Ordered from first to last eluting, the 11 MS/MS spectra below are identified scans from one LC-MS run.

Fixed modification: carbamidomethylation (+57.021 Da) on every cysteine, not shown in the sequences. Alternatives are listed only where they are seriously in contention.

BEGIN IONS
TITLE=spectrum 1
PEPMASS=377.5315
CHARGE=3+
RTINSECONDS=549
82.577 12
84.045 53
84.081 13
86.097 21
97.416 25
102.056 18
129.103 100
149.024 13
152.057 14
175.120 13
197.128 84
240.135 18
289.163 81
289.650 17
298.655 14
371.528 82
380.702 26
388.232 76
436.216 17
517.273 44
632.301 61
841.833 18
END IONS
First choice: QLEKDEVNR (almost certain)
Fragment annotation:
  175.120 y_1 +R
  289.163 y_2 +N
  388.232 y_3 +V
  517.273 y_4 +E
  632.301 y_5 +D
  380.702 y_6(2+) +K
  436.216 y_7-18(2+)
  298.655 b_5-18(2+)
  371.528 prec-18(3+)
  84.045 Imm-E-18
  84.081 Imm-K-17
  86.097 Imm-L/I
  102.056 Imm-E

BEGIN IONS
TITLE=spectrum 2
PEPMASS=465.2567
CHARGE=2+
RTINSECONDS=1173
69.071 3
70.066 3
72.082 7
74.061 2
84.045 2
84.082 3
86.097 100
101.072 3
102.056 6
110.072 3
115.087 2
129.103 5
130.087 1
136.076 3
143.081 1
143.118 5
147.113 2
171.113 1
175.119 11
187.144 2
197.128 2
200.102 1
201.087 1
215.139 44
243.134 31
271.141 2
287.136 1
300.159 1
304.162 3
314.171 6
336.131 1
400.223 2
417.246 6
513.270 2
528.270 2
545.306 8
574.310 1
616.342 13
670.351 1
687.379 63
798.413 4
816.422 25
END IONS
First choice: IEAAQLER (almost certain)
Fragment annotation:
  175.119 y_1 +R
  304.162 y_2 +E
  417.246 y_3 +L
  545.306 y_4 +Q
  616.342 y_5 +A
  687.379 y_6 +A
  816.422 y_7 +E
  243.134 b_2 +IE
  314.171 b_3 +A
  513.270 b_5 +AQ
  287.136 y_2-17
  400.223 y_3-17
  300.159 y_5-17(2+)
  670.351 y_6-17
  798.413 y_7-18
  215.139 a_2
  115.087 int. AA-28
  143.081 int. AA
  200.102 int. AQ
  201.087 int. EA
  271.141 int. AAQ
  84.045 Imm-E-18
  86.097 Imm-L/I
  101.072 Imm-Q
  102.056 Imm-E

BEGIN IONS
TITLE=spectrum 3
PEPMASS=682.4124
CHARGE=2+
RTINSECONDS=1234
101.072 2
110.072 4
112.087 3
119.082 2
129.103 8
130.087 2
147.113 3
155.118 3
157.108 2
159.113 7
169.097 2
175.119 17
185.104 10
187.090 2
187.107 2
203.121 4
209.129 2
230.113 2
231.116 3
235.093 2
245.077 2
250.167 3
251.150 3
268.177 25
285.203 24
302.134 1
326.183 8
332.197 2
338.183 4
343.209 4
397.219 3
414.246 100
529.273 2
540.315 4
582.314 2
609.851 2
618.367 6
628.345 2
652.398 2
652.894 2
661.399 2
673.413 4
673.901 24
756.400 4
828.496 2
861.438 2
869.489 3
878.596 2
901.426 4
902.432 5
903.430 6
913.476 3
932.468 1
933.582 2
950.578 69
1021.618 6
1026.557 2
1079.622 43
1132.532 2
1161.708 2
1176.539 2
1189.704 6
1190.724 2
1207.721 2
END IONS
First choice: KRPLLQVDAPAR (almost certain)
Fragment annotation:
  175.119 y_1 +R
  343.209 y_3 +PA
  414.246 y_4 +A
  529.273 y_5 +D
  628.345 y_6 +V
  756.400 y_7 +Q
  869.489 y_8 +L
  1079.622 y_10 +PL
  540.315 y_10(2+)
  618.367 y_11(2+) +R
  285.203 b_2 +KR
  950.578 b_8
  1021.618 b_9 +A
  1189.704 b_11 +PA
  157.108 y_1-18
  326.183 y_3-17
  397.219 y_4-17
  609.851 y_11-17(2+)
  268.177 b_2-17
  1161.708 a_11
  673.413 prec-18(2+)
  673.901 prec-17(2+)
  169.097 int. AP
  101.072 Imm-Q
  112.087 Imm-R-17
  1190.724 b_11 isotope

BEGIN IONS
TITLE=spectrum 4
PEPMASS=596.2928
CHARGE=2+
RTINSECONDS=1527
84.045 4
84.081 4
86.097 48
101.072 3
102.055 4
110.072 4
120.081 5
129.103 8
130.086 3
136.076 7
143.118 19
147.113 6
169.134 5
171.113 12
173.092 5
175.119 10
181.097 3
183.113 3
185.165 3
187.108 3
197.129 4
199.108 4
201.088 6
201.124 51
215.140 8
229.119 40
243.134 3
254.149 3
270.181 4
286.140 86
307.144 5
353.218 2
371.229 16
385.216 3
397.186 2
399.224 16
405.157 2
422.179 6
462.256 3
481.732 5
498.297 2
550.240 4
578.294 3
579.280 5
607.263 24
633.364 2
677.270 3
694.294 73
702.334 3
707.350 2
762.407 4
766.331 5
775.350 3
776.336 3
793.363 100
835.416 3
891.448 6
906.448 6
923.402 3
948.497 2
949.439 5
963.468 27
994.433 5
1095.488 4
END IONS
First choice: DLGIVSGQSCR (almost certain)
Fragment annotation:
  175.119 y_1 +R
  422.179 y_3 +SC
  550.240 y_4 +Q
  607.263 y_5 +G
  694.294 y_6 +S
  793.363 y_7 +V
  397.186 y_7(2+)
  906.448 y_8 +I
  963.468 y_9 +G
  229.119 b_2 +DL
  286.140 b_3 +G
  399.224 b_4 +I
  498.297 b_5 +V
  405.157 y_3-17
  677.270 y_6-17
  775.350 y_7-18
  776.336 y_7-17
  201.124 a_2
  371.229 a_4
  143.118 int. LG-28
  171.113 int. LG
  187.108 int. VS
  270.181 int. GIV
  84.045 Imm-Q-17
  86.097 Imm-L/I
  101.072 Imm-Q

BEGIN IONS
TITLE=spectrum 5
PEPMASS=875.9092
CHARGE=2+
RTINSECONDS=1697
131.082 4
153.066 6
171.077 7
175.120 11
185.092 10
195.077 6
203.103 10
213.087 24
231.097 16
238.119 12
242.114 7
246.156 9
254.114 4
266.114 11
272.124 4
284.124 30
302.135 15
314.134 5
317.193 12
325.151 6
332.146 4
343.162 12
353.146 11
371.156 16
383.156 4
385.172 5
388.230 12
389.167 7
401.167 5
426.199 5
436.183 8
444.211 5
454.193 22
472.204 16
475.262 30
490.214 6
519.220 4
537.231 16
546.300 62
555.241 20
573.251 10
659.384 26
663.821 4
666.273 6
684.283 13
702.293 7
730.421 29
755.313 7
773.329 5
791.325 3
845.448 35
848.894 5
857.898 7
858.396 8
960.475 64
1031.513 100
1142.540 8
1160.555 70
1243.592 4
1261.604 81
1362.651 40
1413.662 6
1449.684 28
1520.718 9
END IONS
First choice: ETASTTEADDAIASAAAR (almost certain)
Fragment annotation:
  175.120 y_1 +R
  246.156 y_2 +A
  317.193 y_3 +A
  388.230 y_4 +A
  475.262 y_5 +S
  546.300 y_6 +A
  659.384 y_7 +I
  730.421 y_8 +A
  845.448 y_9 +D
  960.475 y_10 +D
  1031.513 y_11 +A
  1160.555 y_12 +E
  1261.604 y_13 +T
  1362.651 y_14 +T
  1449.684 y_15 +S
  1520.718 y_16 +A
  231.097 b_2 +ET
  302.135 b_3 +A
  389.167 b_4 +S
  490.214 b_5 +T
  1142.540 y_12-18
  1243.592 y_13-18
  213.087 b_2-18
  284.124 b_3-18
  371.156 b_4-18
  472.204 b_5-18
  573.251 b_6-18
  702.293 b_7-18
  773.329 b_8-18
  203.103 a_2
  314.134 int. TTE-18
  332.146 int. TTE

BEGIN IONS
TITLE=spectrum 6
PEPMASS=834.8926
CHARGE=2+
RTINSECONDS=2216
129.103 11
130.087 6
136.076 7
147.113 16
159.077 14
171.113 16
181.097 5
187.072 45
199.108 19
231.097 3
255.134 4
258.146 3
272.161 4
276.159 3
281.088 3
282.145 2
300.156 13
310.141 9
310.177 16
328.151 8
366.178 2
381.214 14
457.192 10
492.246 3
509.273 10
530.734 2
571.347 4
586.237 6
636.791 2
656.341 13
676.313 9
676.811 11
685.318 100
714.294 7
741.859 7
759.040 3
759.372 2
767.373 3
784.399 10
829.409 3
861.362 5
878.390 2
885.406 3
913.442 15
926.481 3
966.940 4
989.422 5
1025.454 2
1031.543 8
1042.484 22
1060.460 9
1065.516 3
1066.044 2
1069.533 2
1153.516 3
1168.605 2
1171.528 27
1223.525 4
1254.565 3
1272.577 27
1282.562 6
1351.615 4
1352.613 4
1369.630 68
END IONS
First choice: DALPTEEEQFQAYK (almost certain)
Fragment annotation:
  147.113 y_1 +K
  310.177 y_2 +Y
  381.214 y_3 +A
  509.273 y_4 +Q
  656.341 y_5 +F
  784.399 y_6 +Q
  913.442 y_7 +E
  1042.484 y_8 +E
  1171.528 y_9 +E
  1272.577 y_10 +T
  636.791 y_10(2+)
  1369.630 y_11 +P
  685.318 y_11(2+)
  741.859 y_12(2+) +L
  187.072 b_2 +DA
  300.156 b_3 +L
  129.103 y_1-18
  130.087 y_1-17
  492.246 y_4-17
  767.373 y_6-17
  1025.454 y_8-17
  1153.516 y_9-18
  1254.565 y_10-18
  1351.615 y_11-18
  1352.613 y_11-17
  676.313 y_11-18(2+)
  676.811 y_11-17(2+)
  282.145 b_3-18
  159.077 a_2
  272.161 a_3
  171.113 int. PT-28
  181.097 int. PT-18
  199.108 int. PT
  231.097 int. TE
  310.141 int. PTE-18
  328.151 int. PTE
  457.192 int. PTEE
  586.237 int. PTEEE
  714.294 int. PTEEEQ
  136.076 Imm-Y

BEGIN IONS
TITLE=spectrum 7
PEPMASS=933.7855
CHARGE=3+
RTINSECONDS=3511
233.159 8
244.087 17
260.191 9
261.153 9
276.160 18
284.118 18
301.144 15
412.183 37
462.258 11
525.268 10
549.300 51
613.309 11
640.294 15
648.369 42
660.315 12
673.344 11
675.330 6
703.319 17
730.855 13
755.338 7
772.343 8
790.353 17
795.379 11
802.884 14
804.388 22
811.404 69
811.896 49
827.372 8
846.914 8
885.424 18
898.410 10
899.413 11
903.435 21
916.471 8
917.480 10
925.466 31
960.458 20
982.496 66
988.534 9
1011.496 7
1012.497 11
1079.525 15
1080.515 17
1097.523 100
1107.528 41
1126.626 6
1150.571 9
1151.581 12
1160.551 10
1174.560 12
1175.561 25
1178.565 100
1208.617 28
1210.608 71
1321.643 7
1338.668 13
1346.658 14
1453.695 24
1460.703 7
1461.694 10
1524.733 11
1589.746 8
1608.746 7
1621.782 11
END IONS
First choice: FDGFVHSIGFAPADQLDGNYVSSVTR (almost certain)
Fragment annotation:
  549.300 y_5
  648.369 y_6 +V
  982.496 y_9 +GNY
  1097.523 y_10 +D
  1210.608 y_11 +L
  1338.668 y_12 +Q
  1453.695 y_13 +D
  1524.733 y_14 +A
  1621.782 y_15 +P
  846.914 y_16(2+) +A
  703.319 b_6
  790.353 b_7 +S
  903.435 b_8 +I
  960.458 b_9 +G
  1107.528 b_10 +F
  1178.565 b_11 +A
  1346.658 b_13 +PA
  1461.694 b_14 +D
  1589.746 b_15 +Q
  795.379 b_15(2+)
  1321.643 y_12-17
  802.884 y_15-17(2+)
  772.343 b_7-18
  885.424 b_8-18
  1160.551 b_11-18
  675.330 a_6
  1079.525 a_10
  1150.571 a_11
  412.183 int. PADQ
  525.268 int. PADQL
  640.294 int. PADQLD
  1080.515 a_10 isotope
  1151.581 a_11 isotope

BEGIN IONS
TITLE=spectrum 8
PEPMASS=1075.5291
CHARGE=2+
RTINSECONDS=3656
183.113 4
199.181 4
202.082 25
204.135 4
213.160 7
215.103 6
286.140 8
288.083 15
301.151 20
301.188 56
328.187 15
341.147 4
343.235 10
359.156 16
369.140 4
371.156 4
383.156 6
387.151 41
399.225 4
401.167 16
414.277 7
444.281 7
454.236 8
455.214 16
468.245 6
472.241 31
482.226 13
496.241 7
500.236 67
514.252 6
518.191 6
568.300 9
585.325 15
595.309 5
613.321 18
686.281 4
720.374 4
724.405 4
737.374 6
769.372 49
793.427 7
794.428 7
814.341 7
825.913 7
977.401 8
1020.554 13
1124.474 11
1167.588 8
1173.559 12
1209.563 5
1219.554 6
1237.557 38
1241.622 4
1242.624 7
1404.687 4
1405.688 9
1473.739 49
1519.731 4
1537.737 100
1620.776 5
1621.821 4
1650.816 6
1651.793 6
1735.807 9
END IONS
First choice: GDDVLIPGTDM(ox)PAQYFLPGK (almost certain)
Fragment annotation:
  204.135 y_2 +GK
  301.188 y_3 +P
  724.405 y_6 +YFL
  1020.554 y_9 +PAQ
  1167.588 y_10 +M(ox)
  1537.737 y_14
  769.372 y_14(2+)
  1650.816 y_15 +I
  825.913 y_15(2+)
  288.083 b_3 +GDD
  387.151 b_4 +V
  500.236 b_5 +L
  613.321 b_6 +I
  1473.739 y_14-64
  1519.731 y_14-18
  737.374 y_14-64(2+)
  369.140 b_4-18
  482.226 b_5-18
  595.309 b_6-18
  359.156 a_4
  472.241 a_5
  585.325 a_6
  213.160 int. VL
  215.103 int. DV
  328.187 int. DVL
  371.156 int. PGTD
  518.191 int. PGTDM(ox)
  720.374 int. PAQYFL
  1651.793 y_15 isotope
Likely interfering peptide: SNVLDSQYADYVWYTPVK (2+), giving b_2 202.082, b_3 301.151, y_3 343.235, y_4 444.281, y_6 793.427, y_10 1241.622, y_11 1404.687

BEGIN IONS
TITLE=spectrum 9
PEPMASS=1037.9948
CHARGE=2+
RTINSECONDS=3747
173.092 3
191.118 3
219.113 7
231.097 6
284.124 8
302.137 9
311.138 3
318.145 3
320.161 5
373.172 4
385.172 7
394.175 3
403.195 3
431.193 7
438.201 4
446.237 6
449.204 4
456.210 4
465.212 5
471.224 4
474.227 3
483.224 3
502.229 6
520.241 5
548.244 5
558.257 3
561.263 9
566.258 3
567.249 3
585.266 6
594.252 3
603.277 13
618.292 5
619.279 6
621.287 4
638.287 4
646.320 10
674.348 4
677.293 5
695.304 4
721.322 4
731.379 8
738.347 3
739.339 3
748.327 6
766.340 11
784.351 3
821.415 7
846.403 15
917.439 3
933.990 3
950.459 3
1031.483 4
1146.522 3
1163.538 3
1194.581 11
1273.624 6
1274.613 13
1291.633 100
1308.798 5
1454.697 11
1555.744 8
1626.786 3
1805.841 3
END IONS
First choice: FATEATYPPFEFIDANNK (almost certain)
Fragment annotation:
  446.237 y_4
  561.263 y_5 +D
  674.348 y_6 +I
  821.415 y_7 +F
  950.459 y_8 +E
  1194.581 y_10 +PF
  1291.633 y_11 +P
  646.320 y_11(2+)
  1454.697 y_12 +Y
  1555.744 y_13 +T
  1626.786 y_14 +A
  219.113 b_2 +FA
  320.161 b_3 +T
  449.204 b_4 +E
  520.241 b_5 +A
  621.287 b_6 +T
  784.351 b_7 +Y
  1273.624 y_11-18
  1274.613 y_11-17
  431.193 b_4-18
  502.229 b_5-18
  603.277 b_6-18
  766.340 b_7-18
  191.118 a_2
  173.092 int. AT
  231.097 int. TE
  284.124 int. ATE-18
  302.137 int. ATE
  373.172 int. ATEA
  471.224 int. PPFE
  618.292 int. PPFEF
  731.379 int. PPFEFI

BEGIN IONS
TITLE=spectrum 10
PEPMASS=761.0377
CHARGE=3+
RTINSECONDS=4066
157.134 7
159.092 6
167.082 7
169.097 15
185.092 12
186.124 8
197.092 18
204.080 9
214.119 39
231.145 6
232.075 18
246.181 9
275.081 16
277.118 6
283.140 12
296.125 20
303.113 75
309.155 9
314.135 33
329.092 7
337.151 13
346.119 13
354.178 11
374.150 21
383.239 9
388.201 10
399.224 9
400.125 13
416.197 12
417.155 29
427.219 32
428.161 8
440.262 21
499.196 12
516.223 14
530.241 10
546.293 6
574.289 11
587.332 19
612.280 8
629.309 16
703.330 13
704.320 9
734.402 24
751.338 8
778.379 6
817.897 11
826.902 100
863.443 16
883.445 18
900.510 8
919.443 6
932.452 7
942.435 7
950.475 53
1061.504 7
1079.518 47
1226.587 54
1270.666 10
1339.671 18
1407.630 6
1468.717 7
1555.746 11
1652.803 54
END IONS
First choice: VNCAAIPSELFESEFFGHVK (almost certain)
Fragment annotation:
  246.181 y_2 +VK
  383.239 y_3 +H
  440.262 y_4 +G
  587.332 y_5 +F
  734.402 y_6 +F
  863.443 y_7 +E
  950.475 y_8 +S
  1079.518 y_9 +E
  1226.587 y_10 +F
  1339.671 y_11 +L
  1468.717 y_12 +E
  1555.746 y_13 +S
  778.379 y_13(2+)
  1652.803 y_14 +P
  826.902 y_14(2+)
  883.445 y_15(2+) +I
  214.119 b_2 +VN
  374.150 b_3 +C
  516.223 b_5 +AA
  629.309 b_6 +I
  942.435 b_9 +PSE
  1061.504 y_9-18
  817.897 y_14-18(2+)
  197.092 b_2-17
  428.161 b_4-17
  499.196 b_5-17
  612.280 b_6-17
  186.124 a_2
  167.082 int. PS-18
  185.092 int. PS
  204.080 int. CA-28
  232.075 int. CA
  275.081 int. NC
  277.118 int. FE
  296.125 int. PSE-18
  303.113 int. CAA
  314.135 int. PSE
  346.119 int. NCA
  416.197 int. CAAI
  417.155 int. NCAA
  427.219 int. IPSE
  574.289 int. PSELF
  703.330 int. PSELFE

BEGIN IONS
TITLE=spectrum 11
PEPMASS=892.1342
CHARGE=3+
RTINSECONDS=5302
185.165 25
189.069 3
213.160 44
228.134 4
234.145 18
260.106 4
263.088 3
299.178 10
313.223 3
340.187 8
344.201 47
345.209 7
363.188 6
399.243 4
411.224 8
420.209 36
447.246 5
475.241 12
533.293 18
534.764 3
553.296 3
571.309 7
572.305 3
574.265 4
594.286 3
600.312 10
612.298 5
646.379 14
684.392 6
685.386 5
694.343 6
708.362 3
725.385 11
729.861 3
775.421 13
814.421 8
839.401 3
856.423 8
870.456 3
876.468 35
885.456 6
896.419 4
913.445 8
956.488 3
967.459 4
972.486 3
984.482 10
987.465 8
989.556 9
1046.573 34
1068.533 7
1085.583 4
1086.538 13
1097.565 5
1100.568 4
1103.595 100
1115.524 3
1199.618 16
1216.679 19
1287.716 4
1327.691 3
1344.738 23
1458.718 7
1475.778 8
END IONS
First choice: VIMMPLEASNLMGAIGGITELIGESK (almost certain)
Fragment annotation:
  234.145 y_2 +SK
  363.188 y_3 +E
  420.209 y_4 +G
  533.293 y_5 +I
  646.379 y_6 +L
  775.421 y_7 +E
  876.468 y_8 +T
  989.556 y_9 +I
  1046.573 y_10 +G
  1103.595 y_11 +G
  1216.679 y_12 +I
  1287.716 y_13 +A
  1344.738 y_14 +G
  1475.778 y_15 +M
  213.160 b_2 +VI
  344.201 b_3 +M
  475.241 b_4 +M
  814.421 b_7 +PLE
  885.456 b_8 +A
  972.486 b_9 +S
  1086.538 b_10 +N
  1199.618 b_11 +L
  1458.718 b_14 +MGA
  1085.583 y_11-18
  185.165 a_2
  447.246 a_4
  189.069 int. MG
  228.134 int. NL
  260.106 int. MGA
  263.088 int. MM
  340.187 int. PLE
  411.224 int. PLEA
  612.298 int. PLEASN
  345.209 b_3 isotope

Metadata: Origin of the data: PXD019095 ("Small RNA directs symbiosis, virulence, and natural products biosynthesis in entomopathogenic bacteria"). Biological source: Photorhabdus laumondii. Digestion was done with trypsin. Instrument = Q Exactive.